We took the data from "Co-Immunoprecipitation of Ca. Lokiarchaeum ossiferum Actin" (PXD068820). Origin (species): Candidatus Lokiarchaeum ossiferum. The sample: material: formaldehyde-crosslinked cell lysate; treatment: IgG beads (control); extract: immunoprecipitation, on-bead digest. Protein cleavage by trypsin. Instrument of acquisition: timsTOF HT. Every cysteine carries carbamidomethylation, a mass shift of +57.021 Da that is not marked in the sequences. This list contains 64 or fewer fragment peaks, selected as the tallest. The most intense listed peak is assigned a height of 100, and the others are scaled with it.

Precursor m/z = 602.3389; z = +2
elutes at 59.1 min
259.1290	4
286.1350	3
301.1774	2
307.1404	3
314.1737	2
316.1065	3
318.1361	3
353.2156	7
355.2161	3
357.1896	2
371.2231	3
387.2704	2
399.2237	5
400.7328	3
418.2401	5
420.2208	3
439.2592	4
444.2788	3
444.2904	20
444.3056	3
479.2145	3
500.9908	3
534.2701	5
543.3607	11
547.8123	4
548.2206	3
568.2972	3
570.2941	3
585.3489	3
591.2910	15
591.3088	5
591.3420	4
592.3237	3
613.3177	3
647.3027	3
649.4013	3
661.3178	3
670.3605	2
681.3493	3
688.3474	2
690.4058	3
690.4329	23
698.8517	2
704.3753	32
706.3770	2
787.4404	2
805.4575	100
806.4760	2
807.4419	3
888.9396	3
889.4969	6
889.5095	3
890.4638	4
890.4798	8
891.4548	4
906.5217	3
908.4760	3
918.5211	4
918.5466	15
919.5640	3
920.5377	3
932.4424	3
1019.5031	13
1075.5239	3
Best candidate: GDLIDFVGIVR
Est. probability: 0.99
Alternatives: nothing close
PTMs: none
Chemical formula: C55H90N14O16
Error: -2.2 ppm
Cleavages seen: 6 of 10
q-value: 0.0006
Protein: OB domain-containing protein (NEF87_002662, A0ABY6HU33)
Organism: Candidatus Lokiarchaeum
Observed mass: 1202.663 Da
Fragment ions:
ion	m/z
b3	286.1350
y3	387.2704
b4	399.2237
y4	444.2904
y5	543.3607
b6	661.3178
y6	690.4329
y7-H2O	787.4404
y7	805.4575
y8	918.5466